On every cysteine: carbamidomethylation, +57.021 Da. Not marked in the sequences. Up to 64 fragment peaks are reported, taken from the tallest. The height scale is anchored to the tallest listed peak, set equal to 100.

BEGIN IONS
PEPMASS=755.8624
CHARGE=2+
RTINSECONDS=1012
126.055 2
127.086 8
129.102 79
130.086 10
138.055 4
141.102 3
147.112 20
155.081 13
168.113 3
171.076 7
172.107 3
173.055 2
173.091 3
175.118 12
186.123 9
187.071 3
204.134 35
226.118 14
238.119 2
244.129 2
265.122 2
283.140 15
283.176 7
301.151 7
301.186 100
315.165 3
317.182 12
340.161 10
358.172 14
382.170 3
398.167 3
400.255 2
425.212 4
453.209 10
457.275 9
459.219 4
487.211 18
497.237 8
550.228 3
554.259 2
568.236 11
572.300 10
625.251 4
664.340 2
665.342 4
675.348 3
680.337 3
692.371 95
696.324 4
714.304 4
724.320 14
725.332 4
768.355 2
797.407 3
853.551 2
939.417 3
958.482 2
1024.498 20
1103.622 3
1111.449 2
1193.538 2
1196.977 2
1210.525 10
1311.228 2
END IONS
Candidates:
* GDKGEP[+15.9949]GGPGADGVPGK: likely
Measured neutral mass: 1509.710 Da
Fragment matches:
y1	147.112
y2	204.134
y3	301.186
y4	400.255
y5	457.275
y6	572.300
y9	797.407
y12	1024.498
b2	173.055
b3	301.151
b4	358.172
b5	487.211
b8	714.304
b11	939.417
b13	1111.449
b14	1210.525
y1-H2O	129.102
y1-NH3	130.086
y2-H2O	186.123
y3-H2O	283.176
y14-NH3	1193.538
b3-H2O	283.140
b4-H2O	340.161
a5	459.219
GP-CO internal	127.086
GP internal	155.081
P[+15.9949]G internal	171.076
GE internal	187.071
PGA internal	226.118
DK internal	244.129
KGE internal	315.165
P[+15.9949]GGPG internal	382.170
PGADG internal	398.167
P[+15.9949]GGPGA internal	453.209
PGADGV internal	497.237

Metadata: The sample was taken from Homo sapiens. Sample conditions: material: normal palmar fascia explant tissue; clinical group: normal (carpal tunnel surgery control). The peptides result from digestion with trypsin. MS/MS acquired on Q Exactive.